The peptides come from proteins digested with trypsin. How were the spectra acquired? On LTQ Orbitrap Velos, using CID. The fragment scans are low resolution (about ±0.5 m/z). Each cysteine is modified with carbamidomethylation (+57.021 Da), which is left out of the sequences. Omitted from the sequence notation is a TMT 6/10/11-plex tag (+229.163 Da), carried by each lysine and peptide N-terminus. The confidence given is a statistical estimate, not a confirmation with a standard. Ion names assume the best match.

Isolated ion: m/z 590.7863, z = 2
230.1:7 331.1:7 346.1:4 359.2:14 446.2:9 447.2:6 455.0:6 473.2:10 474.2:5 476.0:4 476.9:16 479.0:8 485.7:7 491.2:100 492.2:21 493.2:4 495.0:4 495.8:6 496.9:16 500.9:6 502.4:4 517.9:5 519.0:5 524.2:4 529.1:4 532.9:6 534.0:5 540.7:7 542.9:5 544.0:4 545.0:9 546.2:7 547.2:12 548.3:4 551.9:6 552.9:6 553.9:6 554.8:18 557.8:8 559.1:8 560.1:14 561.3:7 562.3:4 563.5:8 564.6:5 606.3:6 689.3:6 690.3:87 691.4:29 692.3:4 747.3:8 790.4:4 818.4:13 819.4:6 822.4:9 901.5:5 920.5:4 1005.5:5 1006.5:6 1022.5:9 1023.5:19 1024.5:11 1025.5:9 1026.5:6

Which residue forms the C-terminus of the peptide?
Arginine [R].

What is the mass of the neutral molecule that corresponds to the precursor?
That works out to 1179.558 Da: (m/z − 1.00728) × 2.

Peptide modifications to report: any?
None to report.

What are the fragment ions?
{"331.1": "a1", "359.2": "b1", "446.2": "b2", "473.2": "y5-18", "491.2": "y5", "492.2": "y5+i", "547.2": "a3", "606.3": "y6", "690.3": "b4", "691.4": "b4+i", "747.3": "b5", "790.4": "a6", "818.4": "b6", "819.4": "b6+i", "822.4": "y8", "901.5": "b7-18", "1006.5": "b8"}

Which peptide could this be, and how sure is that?
ESEDGATSR (prob. 99%)

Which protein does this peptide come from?
PPM-type phosphatase domain-containing protein (PCAL00307_LOCUS18024, A0A7S4A3R2), residues 13 to 21.

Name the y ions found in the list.
y5, y6 and y8.

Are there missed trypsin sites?
No site was missed.